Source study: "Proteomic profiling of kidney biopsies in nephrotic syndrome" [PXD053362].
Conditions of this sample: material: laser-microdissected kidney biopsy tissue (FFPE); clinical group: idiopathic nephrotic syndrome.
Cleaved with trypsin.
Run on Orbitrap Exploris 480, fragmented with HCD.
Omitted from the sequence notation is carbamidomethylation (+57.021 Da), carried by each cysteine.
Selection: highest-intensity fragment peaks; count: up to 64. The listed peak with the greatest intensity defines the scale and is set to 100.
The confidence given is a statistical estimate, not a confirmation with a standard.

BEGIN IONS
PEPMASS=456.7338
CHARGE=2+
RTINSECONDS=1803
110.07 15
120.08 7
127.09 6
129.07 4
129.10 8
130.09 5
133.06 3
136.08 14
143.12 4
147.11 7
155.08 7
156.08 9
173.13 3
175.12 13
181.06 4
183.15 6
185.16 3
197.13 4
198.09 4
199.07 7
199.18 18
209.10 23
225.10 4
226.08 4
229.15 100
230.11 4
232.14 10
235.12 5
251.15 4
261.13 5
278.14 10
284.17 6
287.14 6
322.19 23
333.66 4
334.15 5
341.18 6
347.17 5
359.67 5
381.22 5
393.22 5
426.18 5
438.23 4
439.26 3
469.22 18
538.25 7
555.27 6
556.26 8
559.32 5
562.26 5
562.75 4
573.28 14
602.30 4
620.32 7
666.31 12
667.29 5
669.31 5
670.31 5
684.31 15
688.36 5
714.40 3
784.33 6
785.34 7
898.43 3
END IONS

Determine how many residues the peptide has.
8 amino acid residues.

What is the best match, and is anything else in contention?
AHLM(+15.99)SQPL
Match confidence: 0.98

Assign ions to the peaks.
{"y2": 229.15, "b2": 209.10, "b3": 322.19, "b4": 469.22, "b4(2+)": 235.12, "b5": 556.26, "b6": 684.31, "b5-H2O": 538.25, "b6-CH4SO": 620.32, "b6-H2O": 666.31, "b6-NH3": 667.29, "b6-H2O(2+)": 333.66, "b6-NH3(2+)": 334.15, "int. HL": 251.15, "int. LM(+15.99)": 261.13, "imm(H)": 110.07}